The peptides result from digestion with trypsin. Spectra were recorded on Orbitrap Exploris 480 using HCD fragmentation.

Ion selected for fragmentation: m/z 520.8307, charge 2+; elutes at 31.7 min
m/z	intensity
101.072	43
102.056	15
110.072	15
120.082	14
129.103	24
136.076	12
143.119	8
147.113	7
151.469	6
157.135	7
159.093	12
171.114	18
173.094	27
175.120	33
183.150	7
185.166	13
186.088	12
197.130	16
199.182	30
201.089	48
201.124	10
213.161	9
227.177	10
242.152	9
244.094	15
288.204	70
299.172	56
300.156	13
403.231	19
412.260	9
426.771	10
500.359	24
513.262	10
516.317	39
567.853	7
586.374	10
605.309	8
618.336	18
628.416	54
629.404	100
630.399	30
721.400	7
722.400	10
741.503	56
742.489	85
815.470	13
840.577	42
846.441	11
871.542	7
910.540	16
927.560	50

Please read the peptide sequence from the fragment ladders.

A precursor at m/z 520.8307 with charge 2+ means a neutral mass of 1039.647 Da.

y ladder as read from the C-terminus, with water plus a proton (19.018) as the base:
y1 175.120: +156.102 = R
y2 288.204: +113.084 = L/I
y3 403.231: +115.027 = D
y4 516.317: +113.086 = L/I
y5 629.404: +113.087 = L/I
y6 742.489: +113.085 = L/I
y8 927.560: +185.071 = perhaps A + N, or G + Q (order unknown)
Final y -> MH+: 113.09 = L/I

b ladder from the N-terminus, baseline proton = 1.007:
b2 171.114: +170.107 = perhaps A + V, or G + L/I (order unknown)
b3 299.172: +128.058 = Q
b4 412.260: +113.088 = L/I

Between the cleavages of b 171.114 and y 927.560, by the precursor mass: 57.01 = G

Peptide: LGQILLDLR | calculated mass: 1039.639 Da. The masses do not tell L from I, so that choice is not read from the ladders.

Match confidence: very high
Ion assignments: {"y1 +R": 175.120, "y2 +L": 288.204, "y3 +D": 403.231, "y4 +L": 516.317, "y5 +L": 629.404, "y6 +I": 742.489, "y8 +GQ": 927.560, "b2 +LG": 171.114, "b3 +Q": 299.172, "b4 +I": 412.260, "y7-H2O^2+": 426.771, "y8-NH3": 910.540, "a2": 143.119, "internal GQ": 186.088, "internal IL-CO": 199.182, "internal IL": 227.177, "internal QI": 242.152, "Q immonium": 101.072}